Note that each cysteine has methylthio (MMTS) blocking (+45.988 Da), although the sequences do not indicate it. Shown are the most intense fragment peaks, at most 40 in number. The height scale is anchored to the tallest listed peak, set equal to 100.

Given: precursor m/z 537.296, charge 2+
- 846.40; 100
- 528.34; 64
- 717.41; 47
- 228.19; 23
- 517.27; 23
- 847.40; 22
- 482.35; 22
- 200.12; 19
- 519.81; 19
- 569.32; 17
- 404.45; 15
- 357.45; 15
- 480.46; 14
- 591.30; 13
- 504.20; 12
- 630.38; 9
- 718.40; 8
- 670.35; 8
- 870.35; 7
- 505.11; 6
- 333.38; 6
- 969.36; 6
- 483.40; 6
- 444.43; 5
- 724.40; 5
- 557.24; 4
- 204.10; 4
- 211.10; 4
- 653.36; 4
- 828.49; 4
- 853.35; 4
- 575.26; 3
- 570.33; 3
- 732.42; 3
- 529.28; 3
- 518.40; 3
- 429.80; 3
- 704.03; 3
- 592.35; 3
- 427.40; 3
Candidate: NLESIIAEGK
Certainty: 99%
Modifications: none
Formula: C46H80N12O17
Calculated monoisotopic mass: 1072.5764 Da
Backbone bonds with an ion: 8 of 9
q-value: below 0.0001
Protein's organism: Bemisia tabaci
Measured neutral mass: 1072.577 Da
Annotated peaks:
m/z 204.10: y2
m/z 333.38: y3
m/z 404.45: y4
m/z 517.27: y5
m/z 630.38: y6
m/z 717.41: y7
m/z 846.40: y8
m/z 480.46: y9²⁺
m/z 228.19: b2
m/z 357.45: b3
m/z 444.43: b4
m/z 557.24: b5
m/z 670.35: b6
m/z 870.35: b8
m/z 828.49: y8-H2O
m/z 211.10: b2-NH3
m/z 653.36: b6-NH3
m/z 724.40: b7-NH3
m/z 853.35: b8-NH3
m/z 200.12: a2
m/z 528.34: precursor-H2O²⁺
m/z 518.40: y5 13C
m/z 718.40: y7 13C
m/z 847.40: y8 13C

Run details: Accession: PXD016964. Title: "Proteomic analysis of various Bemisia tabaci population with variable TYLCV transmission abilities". Derived from Bemisia tabaci. Conditions of this sample: material: whole adult insects; medium: cotton seedlings. The protein sample was treated with trypsin for digestion. Instrument used: LTQ Orbitrap Velos. Fragments were measured at unit resolution, so match them within 0.5 m/z.